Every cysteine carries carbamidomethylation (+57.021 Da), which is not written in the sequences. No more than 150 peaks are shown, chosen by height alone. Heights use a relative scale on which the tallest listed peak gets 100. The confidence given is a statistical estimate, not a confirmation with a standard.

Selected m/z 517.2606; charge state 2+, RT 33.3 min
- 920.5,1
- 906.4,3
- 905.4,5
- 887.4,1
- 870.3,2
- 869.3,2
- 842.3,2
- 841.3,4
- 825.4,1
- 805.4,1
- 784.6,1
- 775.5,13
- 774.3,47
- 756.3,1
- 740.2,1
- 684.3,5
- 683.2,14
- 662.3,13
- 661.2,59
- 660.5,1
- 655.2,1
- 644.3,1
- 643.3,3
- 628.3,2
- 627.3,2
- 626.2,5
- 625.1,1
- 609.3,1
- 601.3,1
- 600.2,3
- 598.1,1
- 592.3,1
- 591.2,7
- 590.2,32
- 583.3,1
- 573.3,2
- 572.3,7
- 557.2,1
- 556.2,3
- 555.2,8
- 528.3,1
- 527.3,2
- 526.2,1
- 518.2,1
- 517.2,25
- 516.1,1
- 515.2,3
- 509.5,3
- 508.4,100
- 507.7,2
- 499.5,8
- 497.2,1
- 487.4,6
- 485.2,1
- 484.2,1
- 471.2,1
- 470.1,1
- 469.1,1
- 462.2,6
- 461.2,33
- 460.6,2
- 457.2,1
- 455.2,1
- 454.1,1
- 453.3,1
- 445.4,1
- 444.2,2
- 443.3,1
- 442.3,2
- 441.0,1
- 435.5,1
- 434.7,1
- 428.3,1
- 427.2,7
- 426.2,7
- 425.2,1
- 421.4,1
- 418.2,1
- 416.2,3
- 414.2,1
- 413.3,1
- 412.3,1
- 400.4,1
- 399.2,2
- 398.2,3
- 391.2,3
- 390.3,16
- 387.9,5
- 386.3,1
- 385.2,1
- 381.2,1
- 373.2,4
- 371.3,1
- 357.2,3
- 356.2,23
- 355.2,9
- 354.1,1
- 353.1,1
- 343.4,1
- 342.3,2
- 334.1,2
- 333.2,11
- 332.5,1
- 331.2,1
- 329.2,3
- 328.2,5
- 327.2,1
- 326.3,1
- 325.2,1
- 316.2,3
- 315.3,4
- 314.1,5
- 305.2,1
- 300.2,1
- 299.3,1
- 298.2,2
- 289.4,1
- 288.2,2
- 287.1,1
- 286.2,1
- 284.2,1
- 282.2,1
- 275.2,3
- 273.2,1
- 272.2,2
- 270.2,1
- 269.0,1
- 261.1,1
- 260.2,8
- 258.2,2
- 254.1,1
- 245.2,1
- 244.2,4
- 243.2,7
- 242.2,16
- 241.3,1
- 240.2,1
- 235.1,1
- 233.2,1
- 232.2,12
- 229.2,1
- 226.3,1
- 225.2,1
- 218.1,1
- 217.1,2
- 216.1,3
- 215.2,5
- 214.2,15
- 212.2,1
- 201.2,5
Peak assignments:
* 232.2 = a2
* 242.2 = b2-H2O
* 260.2 = b2
* 333.2 = y2
* 355.2 = b3-H2O
* 356.2 = b3-NH3
* 357.2 = b3-NH3 isotope
* 390.3 = y3
* 391.2 = y3 isotope
* 426.2 = b4-H2O
* 427.2 = b4-NH3
* 428.3 = b4-NH3 isotope
* 461.2 = y4
* 462.2 = y4 isotope
* 508.4 = precursor-H2O++
* 555.2 = b5-H2O
* 572.3 = y5-H2O
* 590.2 = y5
* 591.2 = y5 isotope
* 626.2 = b6-H2O
* 627.3 = b6-H2O isotope
* 643.3 = y6-H2O
* 661.2 = y6
* 662.3 = y6 isotope
* 683.2 = b7-H2O
* 774.3 = y7
* 775.5 = y7 isotope
* 869.3 = b8-H2O
* 870.3 = b8-H2O isotope
* 905.4 = y8
* 906.4 = y8 isotope
Match: QMLAEAGWK
Confidence in the match: 0.99
Runners-up: nothing close
Mods: none; Theoretical neutral mass: 1032.5063 Da; Matched intensity: 67%; Backbone bonds with an ion: 7 of 8; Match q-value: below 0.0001; From protein: Oligopeptide-binding protein AppA (appA, P42061); Species: Bacillus subtilis; Neutral mass: 1032.507 Da

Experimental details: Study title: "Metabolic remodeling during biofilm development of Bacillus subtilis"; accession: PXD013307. Organism(s): Bacillus subtilis subsp. subtilis NCIB 3610 = ATCC 6051 = DSM 10. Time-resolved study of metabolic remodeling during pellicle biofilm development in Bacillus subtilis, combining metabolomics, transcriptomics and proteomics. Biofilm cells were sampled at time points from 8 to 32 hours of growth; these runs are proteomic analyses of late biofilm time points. Experimental condition: strain: NCIB 3610; material: pellicle biofilm cells; time: 32 h. Protein digestion was performed with trypsin. Frag. method: HCD. Fragment masses are of low resolution, good to about 0.5 m/z.